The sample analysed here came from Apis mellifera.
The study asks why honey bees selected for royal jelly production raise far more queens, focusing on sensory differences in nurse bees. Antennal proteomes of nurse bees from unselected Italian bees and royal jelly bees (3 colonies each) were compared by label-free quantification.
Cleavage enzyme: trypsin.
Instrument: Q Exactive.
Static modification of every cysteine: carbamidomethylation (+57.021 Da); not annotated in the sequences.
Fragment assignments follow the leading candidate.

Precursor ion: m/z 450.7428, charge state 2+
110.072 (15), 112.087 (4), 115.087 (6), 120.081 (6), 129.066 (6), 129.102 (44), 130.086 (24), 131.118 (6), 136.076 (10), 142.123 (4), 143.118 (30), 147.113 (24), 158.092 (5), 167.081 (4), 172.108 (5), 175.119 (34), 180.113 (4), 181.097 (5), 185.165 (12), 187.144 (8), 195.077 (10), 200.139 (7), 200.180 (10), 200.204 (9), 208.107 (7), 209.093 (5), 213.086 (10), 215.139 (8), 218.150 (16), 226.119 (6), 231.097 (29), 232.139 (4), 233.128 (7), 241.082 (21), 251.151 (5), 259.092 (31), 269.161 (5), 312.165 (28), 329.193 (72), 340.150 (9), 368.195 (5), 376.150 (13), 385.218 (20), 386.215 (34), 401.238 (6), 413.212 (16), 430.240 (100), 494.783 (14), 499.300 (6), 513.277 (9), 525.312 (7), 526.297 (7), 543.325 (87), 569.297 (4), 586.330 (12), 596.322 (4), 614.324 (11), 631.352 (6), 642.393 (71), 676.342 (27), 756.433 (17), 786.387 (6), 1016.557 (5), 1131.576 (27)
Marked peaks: y1 at 175.12; y2 at 232.14; y3 at 329.19; y4 at 430.24; y5 at 543.33; y6 at 642.39; b2 at 259.09; y1-NH3 at 158.09; y3-NH3 at 312.17; y4-NH3 at 413.21; y5-H2O at 525.31; y5-NH3 at 526.30; b2-H2O at 241.08; b3-H2O at 340.15; a2 at 231.10; int(IT-CO) at 187.14; int(IT) at 215.14; imm(R-NH3) at 112.09
Best match: EEVITPGR [secure]
Elemental formula: C38H65N11O14
Theoretical neutral mass: 899.4712 Da
Mass error: -0.2 ppm
Intensity explained: 51%
Source protein: Scavenger receptor class B member 1 (LOC409228, A0A7M7MW32)
Position in protein: 299-306